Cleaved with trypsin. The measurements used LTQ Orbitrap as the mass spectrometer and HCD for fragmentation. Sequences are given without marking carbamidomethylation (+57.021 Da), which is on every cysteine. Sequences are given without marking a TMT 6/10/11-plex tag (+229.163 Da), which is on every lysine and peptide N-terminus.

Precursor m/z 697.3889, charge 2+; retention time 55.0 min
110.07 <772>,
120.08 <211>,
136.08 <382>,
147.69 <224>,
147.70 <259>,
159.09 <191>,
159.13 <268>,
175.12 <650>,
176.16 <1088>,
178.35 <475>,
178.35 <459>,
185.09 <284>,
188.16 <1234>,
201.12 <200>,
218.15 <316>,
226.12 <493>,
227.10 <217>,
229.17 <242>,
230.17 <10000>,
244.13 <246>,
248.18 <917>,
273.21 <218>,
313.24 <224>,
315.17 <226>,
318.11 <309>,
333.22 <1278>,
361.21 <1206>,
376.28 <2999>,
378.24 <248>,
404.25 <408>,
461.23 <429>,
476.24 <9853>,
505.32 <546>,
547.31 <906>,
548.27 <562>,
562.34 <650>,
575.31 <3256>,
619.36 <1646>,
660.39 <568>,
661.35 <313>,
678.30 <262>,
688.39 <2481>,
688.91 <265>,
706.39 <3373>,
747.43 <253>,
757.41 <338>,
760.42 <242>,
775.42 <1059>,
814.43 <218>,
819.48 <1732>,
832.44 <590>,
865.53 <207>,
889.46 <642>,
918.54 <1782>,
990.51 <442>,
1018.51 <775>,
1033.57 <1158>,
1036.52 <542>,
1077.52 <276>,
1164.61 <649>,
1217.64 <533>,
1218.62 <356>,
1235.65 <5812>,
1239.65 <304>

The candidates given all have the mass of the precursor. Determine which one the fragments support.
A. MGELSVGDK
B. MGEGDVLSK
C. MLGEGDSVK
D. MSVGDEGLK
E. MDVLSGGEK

Answer: E

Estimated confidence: 0.99
Identified fragments: 201.12 [int LS], 230.17 [whole tag], 315.17 [int LSGG], 333.22 [a1], 361.21 [b1], 376.28 [y1], 476.24 [b2], 505.32 [y2], 547.31 [a3], 562.34 [y3], 575.31 [b3], 619.36 [y4], 660.39 [a4], 688.39 [b4], 706.39 [y5], 747.43 [a5], 757.41 [b5-H2O], 775.42 [b5], 814.43 [b6-H2O], 819.48 [y6], 832.44 [b6], 889.46 [b7], 918.54 [y7], 990.51 [a8], 1018.51 [b8], 1033.57 [y8]